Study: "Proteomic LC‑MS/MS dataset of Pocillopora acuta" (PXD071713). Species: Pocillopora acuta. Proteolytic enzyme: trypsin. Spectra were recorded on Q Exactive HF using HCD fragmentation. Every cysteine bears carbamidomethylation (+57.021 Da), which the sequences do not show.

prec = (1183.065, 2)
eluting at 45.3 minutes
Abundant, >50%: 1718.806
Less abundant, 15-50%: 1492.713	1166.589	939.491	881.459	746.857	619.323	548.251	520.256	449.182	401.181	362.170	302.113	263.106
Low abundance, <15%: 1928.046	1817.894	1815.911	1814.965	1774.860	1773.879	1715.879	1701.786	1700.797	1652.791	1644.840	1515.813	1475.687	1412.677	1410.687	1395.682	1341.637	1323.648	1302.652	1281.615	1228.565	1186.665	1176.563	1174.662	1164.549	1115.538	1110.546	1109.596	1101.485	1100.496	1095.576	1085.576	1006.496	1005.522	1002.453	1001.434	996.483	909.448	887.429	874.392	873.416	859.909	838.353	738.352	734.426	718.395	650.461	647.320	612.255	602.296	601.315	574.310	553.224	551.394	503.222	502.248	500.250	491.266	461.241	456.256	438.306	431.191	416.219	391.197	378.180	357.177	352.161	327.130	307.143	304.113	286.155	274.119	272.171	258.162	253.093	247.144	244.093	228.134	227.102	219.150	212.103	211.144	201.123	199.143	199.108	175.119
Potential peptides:
* VFDWVPEPNDGLDYVQLACK [99%]
Modified residues: only the fixed ones | Explained intensity: 65% | Cleavages seen: 14 of 19 | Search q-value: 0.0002 | Order not shown by the fragments: V1-F2, P6-E7, P8-N9, G11-L12, C19-K20
Peak assignments:
- int. PE-CO, 199.11
- int. PN, 212.10
- a2, 219.15
- int. PE, 227.10
- int. VQ, 228.13
- b2, 247.14
- int. WV-CO, 258.16
- int. FD, 263.11
- int. DW-CO, 274.12
- int. WV, 286.16
- int. DW, 302.11
- y2, 307.14
- int. PND, 327.13
- b3, 362.17
- y3, 378.18
- int. YVQ, 391.20
- int. DWV, 401.18
- int. FDW, 449.18
- y4, 491.27
- a4, 520.26
- b4, 548.25
- int. PEPND, 553.22
- y5-NH3, 602.30
- y5, 619.32
- b5, 647.32
- y6, 718.40
- y13-NH3++, 738.35
- y13++, 746.86
- y15++, 859.91
- b7, 873.42
- y7, 881.46
- y16++, 909.45
- y8, 996.48
- y10, 1166.59
- y11, 1281.62
- y13-NH3, 1475.69
- y13, 1492.71
- y15-H2O, 1700.80
- y15-NH3, 1701.79
- y15, 1718.81
- y16, 1817.89